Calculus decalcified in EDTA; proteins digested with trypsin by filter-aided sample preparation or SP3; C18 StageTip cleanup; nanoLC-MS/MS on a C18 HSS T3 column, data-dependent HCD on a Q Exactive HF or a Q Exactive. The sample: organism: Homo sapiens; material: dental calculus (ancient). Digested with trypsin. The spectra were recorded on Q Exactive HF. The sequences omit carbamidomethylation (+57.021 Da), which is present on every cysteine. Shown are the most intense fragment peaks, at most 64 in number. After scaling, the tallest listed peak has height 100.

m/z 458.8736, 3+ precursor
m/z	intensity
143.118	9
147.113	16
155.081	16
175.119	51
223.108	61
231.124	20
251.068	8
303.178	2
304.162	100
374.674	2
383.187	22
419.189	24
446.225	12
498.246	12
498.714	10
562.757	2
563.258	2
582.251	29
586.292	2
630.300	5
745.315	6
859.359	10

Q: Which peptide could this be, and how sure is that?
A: SYKHNYYDER
Probability correct: 0.99
Also possible: none close

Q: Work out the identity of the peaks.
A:
175.119	y1
223.108	a2
304.162	y2
419.189	y3
498.246	b4-H2O
498.714	y7 2+
562.757	y8 2+
563.258	y8 2+ iso1
582.251	y4
630.300	b5
745.315	y5
859.359	y6

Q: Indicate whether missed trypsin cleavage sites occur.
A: The peptide has 1, after K3.